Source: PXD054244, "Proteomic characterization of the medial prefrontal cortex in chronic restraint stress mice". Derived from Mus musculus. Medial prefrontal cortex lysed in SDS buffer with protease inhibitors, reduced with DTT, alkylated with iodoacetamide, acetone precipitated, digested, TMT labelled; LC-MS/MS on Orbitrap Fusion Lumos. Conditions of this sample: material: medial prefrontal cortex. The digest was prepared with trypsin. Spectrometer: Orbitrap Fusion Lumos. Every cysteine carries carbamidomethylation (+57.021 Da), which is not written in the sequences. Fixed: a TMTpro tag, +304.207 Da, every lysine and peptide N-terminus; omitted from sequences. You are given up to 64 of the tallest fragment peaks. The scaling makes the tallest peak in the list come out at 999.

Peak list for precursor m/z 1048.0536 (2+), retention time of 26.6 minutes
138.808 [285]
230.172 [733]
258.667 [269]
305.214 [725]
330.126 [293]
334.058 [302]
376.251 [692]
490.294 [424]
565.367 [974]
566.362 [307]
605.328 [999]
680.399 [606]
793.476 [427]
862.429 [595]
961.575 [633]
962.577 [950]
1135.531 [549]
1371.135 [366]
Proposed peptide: AGGDAADGSQPALDNK
Estimated probability: 0.99
Mods: only the fixed ones; Precursor mass error: +4.2 ppm; Share of listed intensity explained: 60%; Bonds covered: 8 of 15; Taxon: Mus musculus; Observed mass: 2094.093 Da
Ion assignments: 305.214 tag ion | 376.251 b1 | 490.294 b3 | 565.367 y2 | 605.328 b4 | 680.399 y3 | 793.476 y4 | 862.429 b7 | 961.575 y6